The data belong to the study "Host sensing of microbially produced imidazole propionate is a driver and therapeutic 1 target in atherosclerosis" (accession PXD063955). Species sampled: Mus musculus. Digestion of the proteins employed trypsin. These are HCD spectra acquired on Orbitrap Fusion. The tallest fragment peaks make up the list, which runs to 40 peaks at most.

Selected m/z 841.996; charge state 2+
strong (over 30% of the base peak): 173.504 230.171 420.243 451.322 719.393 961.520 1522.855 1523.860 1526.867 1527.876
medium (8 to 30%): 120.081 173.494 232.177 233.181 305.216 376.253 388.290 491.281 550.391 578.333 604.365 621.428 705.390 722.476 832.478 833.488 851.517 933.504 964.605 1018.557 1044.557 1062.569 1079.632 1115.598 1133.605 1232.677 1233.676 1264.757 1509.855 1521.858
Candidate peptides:
#1 (+304.21)-DALN(+0.98)IETAVK(+304.21)	0.99
Mods: a TMTpro tag on the N-terminus, deamidation on N4 and a TMTpro tag on K10; Calculated mass: 1681.9747 Da; Intensity explained: 60%; Backbone bonds with an ion: 9 of 9; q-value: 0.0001; Protein: Annexin A2 (Anxa2, P07356); Protein's organism: Mus musculus
Labelled peaks: 451.322 is y1, 550.391 is y2, 621.428 is y3, 722.476 is y4, 851.517 is y5, 964.605 is y6, 1079.632 is y7, 420.243 is b1, 491.281 is b2, 604.365 is b3, 719.393 is b4, 832.478 is b5, 961.520 is b6, 1062.569 is b7, 1133.605 is b8, 1232.677 is b9, 1044.557 is b7-H2O, 1115.598 is b8-H2O, 833.488 is prec-NH3++, 305.216 is tag ion